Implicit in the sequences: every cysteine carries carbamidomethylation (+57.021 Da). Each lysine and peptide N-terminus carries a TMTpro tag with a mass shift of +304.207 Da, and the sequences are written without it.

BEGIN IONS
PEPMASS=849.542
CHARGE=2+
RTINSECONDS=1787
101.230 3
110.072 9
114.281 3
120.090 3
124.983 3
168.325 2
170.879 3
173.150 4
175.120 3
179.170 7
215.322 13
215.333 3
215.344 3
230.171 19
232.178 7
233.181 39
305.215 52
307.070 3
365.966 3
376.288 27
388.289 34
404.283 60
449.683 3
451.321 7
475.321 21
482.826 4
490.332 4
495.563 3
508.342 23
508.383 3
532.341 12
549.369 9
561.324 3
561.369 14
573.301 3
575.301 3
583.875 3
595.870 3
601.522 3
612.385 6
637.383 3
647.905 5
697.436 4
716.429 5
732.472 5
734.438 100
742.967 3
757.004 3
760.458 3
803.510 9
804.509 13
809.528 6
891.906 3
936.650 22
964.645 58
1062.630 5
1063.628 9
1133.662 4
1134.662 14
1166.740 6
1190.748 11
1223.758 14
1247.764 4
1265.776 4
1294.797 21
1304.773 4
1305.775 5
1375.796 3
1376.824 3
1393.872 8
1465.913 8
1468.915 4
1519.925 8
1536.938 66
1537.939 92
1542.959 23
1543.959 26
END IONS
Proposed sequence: VAGKPEGK
Probability correct: 99%
Formula: C58[13C]21H135N13[15N]6O20 | Theoretical neutral mass: 1697.0657 Da | Matched intensity: 48% | Cleavages seen: 7 of 7 | Source protein: Neuron navigator 1 (NAV1, Q8NEY1) | Residues: 553-560 | Taxon: Homo sapiens | Order taken from the database: none
Identified fragments: y1 (451.32), y2 (508.34), y3 (637.38), y4 (734.44), y5 (1166.74), y5^2 (583.88), y6 (1223.76), y6^2 (612.39), y7 (1294.80), y7^2 (647.91), b1 (404.28), b2 (475.32), b3 (532.34), b4 (964.65), b4^2 (482.83), b6 (1190.75), b6^2 (595.87), b7 (1247.76), y2-H2O (490.33), y4-H2O (716.43), a1 (376.29), a4 (936.65), internal AGK (561.37), cleaved tag (305.22)

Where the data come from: Origin (species): Homo sapiens. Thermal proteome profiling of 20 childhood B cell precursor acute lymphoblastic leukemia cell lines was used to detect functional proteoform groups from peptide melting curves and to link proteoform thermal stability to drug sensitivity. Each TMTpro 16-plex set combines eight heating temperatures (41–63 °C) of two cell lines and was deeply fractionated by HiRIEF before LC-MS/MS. Sample details: material: cells; health: childhood B cell precursor acute lymphoblastic leukemia; extract: soluble protein after heat treatment; fraction: 55. Protease: trypsin. Acquired on Q Exactive HF with HCD.